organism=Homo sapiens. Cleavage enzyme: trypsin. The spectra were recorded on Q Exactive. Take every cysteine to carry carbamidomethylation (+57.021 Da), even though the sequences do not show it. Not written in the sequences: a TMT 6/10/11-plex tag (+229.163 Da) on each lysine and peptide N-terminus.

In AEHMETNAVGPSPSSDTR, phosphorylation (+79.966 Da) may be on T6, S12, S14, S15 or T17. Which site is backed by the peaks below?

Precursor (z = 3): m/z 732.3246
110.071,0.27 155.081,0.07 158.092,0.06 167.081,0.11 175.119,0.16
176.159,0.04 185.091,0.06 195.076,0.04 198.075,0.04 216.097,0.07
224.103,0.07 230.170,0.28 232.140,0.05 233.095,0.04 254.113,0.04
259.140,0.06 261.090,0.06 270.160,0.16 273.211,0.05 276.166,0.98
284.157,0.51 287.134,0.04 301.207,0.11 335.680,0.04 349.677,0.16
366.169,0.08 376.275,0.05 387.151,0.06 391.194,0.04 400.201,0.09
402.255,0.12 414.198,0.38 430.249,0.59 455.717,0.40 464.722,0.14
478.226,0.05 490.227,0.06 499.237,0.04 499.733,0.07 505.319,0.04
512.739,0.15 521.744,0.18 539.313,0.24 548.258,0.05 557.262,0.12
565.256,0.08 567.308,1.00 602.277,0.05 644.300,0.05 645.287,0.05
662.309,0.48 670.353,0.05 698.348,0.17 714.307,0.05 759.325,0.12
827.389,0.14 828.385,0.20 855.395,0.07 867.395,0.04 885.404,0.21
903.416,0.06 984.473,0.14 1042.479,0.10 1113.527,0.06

It sits on S12: AEHMETNAVGPS(+79.97)PSSDTR. Agreement with y5+ at 565.256 and y6+ at 662.309 is found for S12 but not for S14. Evidence: y4+ at 478.226, y5+ at 565.256 and y6+ at 662.309. Fits S12. Does not fit S15. Fits S12, not T17: y2+ at 276.166, y5+ at 565.256 and y6+ at 662.309.

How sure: very strong, 99%
Annotated peaks:
| m/z | ion |
|---|---|
| 110.071 | imm. H |
| 155.081 | int(GP) |
| 158.092 | y1-NH3+ |
| 167.081 | int(PS-H2O) |
| 175.119 | y1+ |
| 185.091 | int(PS) |
| 216.097 | int(TN) |
| 230.170 | tag ion |
| 233.095 | int(ME-CO) |
| 259.140 | y2-NH3+ |
| 261.090 | int(ME) |
| 273.211 | a1+ |
| 276.166 | y2+ |
| 284.157 | b3++ |
| 287.134 | int(TNA) |
| 301.207 | b1+ |
| 349.677 | b4++ |
| 366.169 | y7-H3PO4++ |
| 387.151 | int(PSSD) |
| 391.194 | y3+ |
| 402.255 | a2+ |
| 414.198 | b5++ |
| 430.249 | b2+ |
| 455.717 | b6-H2O++ |
| 464.722 | b6++ |
| 478.226 | y4+ |
| 512.739 | b7-H2O++ |
| 521.744 | b7++ |
| 539.313 | a3+ |
| 548.258 | b8-H2O++ |
| 557.262 | b8++ |
| 565.256 | y5+ |
| 567.308 | b3+ |
| 644.300 | y6-H2O+ |
| 645.287 | y6-NH3+ |
| 662.309 | y6+ |
| 670.353 | a4+ |
| 698.348 | b4+ |
| 827.389 | b5+ |
| 828.385 | y8-H3PO4+ |
| 885.404 | y9-H3PO4+ |
| 984.473 | y10-H3PO4+ |
| 1042.479 | b7+ |
| 1113.527 | b8+ |